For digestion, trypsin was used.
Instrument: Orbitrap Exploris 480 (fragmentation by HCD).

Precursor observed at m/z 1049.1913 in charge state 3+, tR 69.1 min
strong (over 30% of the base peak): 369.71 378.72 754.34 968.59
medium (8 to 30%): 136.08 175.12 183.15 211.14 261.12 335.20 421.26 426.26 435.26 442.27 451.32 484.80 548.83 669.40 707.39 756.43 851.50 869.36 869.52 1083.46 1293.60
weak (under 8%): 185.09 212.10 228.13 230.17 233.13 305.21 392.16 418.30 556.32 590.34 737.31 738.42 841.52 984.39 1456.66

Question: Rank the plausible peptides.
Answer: [TMTpro]-HGGLSLVQTTDYIYPIVDDPYMMGR
Confidence in the match: 99%

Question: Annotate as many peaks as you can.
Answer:
175.12: y(1)
754.34: y(6)
869.36: y(7)
984.39: y(8)
1083.46: y(9)
1293.60: y(11)
1456.66: y(12)
442.27: b(1)
556.32: b(3)
669.40: b(4)
335.20: b(4)++
756.43: b(5)
378.72: b(5)++
869.52: b(6)
435.26: b(6)++
968.59: b(7)
484.80: b(7)++
548.83: b(8)++
707.39: b(11)++
737.31: y(6)-NH3
738.42: b(5)-H2O
369.71: b(5)-H2O++
851.50: b(6)-H2O
426.26: b(6)-H2O++
590.34: b(9)-H2O++
841.52: a(6)
183.15: int(PI-CO)
211.14: int(PI)
228.13: int(VQ)
233.13: int(YP-CO)
261.12: int(YP)
392.16: int(PYM)
136.08: imm Y
305.21: whole tag